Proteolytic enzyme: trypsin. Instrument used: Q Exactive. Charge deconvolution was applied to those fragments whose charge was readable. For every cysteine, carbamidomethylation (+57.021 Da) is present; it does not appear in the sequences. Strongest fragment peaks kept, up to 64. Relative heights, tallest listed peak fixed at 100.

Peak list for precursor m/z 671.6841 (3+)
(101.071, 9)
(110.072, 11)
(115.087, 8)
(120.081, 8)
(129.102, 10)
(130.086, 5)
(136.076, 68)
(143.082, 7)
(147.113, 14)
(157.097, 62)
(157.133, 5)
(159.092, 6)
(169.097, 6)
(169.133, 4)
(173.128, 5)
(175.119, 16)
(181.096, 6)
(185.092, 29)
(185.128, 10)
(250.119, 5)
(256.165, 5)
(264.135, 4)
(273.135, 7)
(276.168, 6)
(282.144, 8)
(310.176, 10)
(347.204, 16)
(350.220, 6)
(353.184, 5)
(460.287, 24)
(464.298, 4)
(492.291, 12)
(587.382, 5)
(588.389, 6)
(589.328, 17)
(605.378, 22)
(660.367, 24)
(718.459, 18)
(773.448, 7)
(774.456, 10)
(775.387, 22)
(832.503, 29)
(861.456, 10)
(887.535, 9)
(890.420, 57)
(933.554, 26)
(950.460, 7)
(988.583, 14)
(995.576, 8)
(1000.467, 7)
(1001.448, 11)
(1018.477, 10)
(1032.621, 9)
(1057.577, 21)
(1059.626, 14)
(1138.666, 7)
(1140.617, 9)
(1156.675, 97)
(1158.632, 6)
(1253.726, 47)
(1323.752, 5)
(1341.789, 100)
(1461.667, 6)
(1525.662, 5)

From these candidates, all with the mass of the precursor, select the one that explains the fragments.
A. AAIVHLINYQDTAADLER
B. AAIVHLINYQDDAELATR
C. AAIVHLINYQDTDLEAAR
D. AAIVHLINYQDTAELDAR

B (AAIVHLINYQDDAELATR).

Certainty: firm, 99%
Annotation: 175.119 y1 +R, 276.168 y2 +T, 347.204 y3 +A, 460.287 y4 +L, 589.328 y5 +E, 660.367 y6 +A, 775.387 y7 +D, 890.420 y8 +D, 1018.477 y9 +Q, 143.082 b2 +AA, 256.165 b3 +I, 492.291 b5 +VH, 605.378 b6 +L, 718.459 b7 +I, 832.503 b8 +N, 995.576 b9 +Y, 1000.467 y9-18, 1001.448 y9-17, 115.087 a2, 464.298 a5, 350.220 int IVH, 101.071 Imm-Q, 110.072 Imm-H, 136.076 Imm-Y